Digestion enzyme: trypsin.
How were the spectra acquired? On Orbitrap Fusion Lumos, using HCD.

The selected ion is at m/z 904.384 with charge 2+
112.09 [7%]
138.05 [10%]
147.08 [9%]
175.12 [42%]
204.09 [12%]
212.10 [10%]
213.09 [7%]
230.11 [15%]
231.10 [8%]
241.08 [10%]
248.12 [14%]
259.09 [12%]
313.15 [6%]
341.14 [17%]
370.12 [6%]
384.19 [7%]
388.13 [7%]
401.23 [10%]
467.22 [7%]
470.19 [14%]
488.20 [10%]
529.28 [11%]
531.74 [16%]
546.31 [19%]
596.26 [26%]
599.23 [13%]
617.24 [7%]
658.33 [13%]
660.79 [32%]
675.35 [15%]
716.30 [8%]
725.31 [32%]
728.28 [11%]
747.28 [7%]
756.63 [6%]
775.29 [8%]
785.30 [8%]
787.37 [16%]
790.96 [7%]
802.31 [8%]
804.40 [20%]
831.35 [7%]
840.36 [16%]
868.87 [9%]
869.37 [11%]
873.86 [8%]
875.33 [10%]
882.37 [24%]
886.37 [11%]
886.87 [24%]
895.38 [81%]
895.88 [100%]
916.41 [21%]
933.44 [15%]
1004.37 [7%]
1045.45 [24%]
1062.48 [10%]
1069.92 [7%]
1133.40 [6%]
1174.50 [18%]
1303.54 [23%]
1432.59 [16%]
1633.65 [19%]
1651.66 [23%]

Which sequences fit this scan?
AGTEEEEEEEEQSRR 99%

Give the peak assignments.
112.09 → imm R-NH3
175.12 → y1+
212.10 → b3-H2O+
213.09 → internal-TE-H2O
230.11 → b3+
231.10 → internal-TE
241.08 → internal-EE-H2O
259.09 → internal-EE
341.14 → b4-H2O+
370.12 → internal-EEE-H2O
388.13 → internal-EEE
401.23 → y3-NH3+
467.22 → y7++
470.19 → b5-H2O+
488.20 → b5+
529.28 → y4-NH3+
531.74 → y8++
546.31 → y4+
596.26 → y9++
599.23 → b6-H2O+
617.24 → b6+
658.33 → y5-NH3+
660.79 → y10++
675.35 → y5+
716.30 → y11-H2O++
725.31 → y11++
728.28 → b7-H2O+
787.37 → y6-NH3+
804.40 → y6+
831.35 → y13-H2O++
840.36 → y13++
868.87 → y14++
869.37 → y14++ isotope
875.33 → b8+
895.38 → precursor-H2O++
895.88 → precursor-NH3++
916.41 → y7-NH3+
933.44 → y7+
1004.37 → b9+
1045.45 → y8-NH3+
1062.48 → y8+
1133.40 → b10+
1174.50 → y9-NH3+
1303.54 → y10-NH3+
1432.59 → y11-NH3+
1633.65 → b14+

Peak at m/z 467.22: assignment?
Peak at m/z 467.22, assigned y7++: the last 7 residues (EEEQSRR), charge 2+.

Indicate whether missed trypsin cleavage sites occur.
1, after R14.

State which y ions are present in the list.
y1, y4, y5, y6, y7, y8, y9, y10, y11, y13 and y14.